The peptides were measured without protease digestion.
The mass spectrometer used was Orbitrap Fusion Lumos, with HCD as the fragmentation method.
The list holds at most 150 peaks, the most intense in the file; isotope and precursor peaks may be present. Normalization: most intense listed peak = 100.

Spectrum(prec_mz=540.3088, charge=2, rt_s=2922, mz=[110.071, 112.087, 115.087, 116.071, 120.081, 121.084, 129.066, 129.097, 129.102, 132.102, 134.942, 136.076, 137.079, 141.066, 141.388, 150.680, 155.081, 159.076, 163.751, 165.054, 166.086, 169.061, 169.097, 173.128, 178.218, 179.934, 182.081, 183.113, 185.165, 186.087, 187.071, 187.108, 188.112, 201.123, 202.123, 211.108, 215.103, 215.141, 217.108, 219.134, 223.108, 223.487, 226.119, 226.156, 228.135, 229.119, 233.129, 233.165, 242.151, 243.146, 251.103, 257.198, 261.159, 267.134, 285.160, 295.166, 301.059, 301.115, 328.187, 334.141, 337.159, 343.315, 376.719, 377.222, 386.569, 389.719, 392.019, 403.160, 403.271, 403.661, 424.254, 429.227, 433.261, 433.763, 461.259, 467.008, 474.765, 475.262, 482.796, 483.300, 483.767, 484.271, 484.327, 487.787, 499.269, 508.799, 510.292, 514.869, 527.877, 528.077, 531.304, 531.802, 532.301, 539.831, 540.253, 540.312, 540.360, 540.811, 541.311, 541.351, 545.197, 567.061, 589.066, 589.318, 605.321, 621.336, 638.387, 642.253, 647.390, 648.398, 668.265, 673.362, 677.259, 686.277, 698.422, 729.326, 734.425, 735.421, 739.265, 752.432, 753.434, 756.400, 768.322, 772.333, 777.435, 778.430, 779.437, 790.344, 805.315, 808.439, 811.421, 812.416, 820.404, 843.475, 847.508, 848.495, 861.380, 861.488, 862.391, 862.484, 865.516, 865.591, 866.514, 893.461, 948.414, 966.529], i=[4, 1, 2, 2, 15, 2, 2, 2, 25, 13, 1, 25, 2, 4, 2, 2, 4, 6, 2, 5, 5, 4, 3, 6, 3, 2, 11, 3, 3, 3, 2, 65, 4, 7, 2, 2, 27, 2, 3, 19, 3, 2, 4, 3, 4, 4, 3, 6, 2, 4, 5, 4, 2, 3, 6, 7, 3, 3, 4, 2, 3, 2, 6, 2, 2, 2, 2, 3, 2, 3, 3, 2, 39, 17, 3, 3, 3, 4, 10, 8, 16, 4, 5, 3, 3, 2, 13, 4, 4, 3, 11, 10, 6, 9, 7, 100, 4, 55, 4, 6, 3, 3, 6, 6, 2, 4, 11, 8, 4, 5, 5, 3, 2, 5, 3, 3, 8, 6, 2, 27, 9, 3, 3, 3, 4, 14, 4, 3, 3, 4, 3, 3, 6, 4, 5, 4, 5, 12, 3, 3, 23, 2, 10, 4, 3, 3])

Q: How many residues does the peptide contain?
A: Length: 9 residues.

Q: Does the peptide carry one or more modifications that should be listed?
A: The answer is no.

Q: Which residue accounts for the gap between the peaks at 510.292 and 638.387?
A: They sit 128.095 apart, and that matches lysine (K) (residue mass 128.095).

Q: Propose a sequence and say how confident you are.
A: DVLNKKYSL
Estimated confidence: very strong
Not ruled out: -

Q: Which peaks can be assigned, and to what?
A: y1+ 132.102, y2+ 219.134, y4+ 510.292, y5+ 638.387, y6+ 752.432, y6++ 376.719, y7+ 865.516, y7++ 433.261, y8++ 482.796, b2+ 215.103, b3+ 328.187, b6+ 698.422, b7+ 861.488, b8++ 474.765, y2-H2O+ 201.123, y6-H2O+ 734.425, y7-H2O+ 847.508, y7-NH3+ 848.495, y7-H2O++ 424.254, b7-H2O+ 843.475, a2+ 187.108, prec-H2O++ 531.304, prec++ 540.312, internal YS-CO 223.108, internal LN 228.135, internal NK 243.146, internal YS 251.103, internal KK 257.198, internal LNKK 484.327, Imm-Y 136.076, Imm-Y 13C 137.079, a2+ 13C 188.112, y6++ 13C 377.222, y7++ 13C 433.763, y8++ 13C 483.300, prec-H2O++ 13C 531.802, prec-H2O++ 13C2 532.301, prec++ 13C 540.811, prec++ 13C2 541.311, y6+ 13C 753.434, b7+ 13C 862.484, y7+ 13C 866.514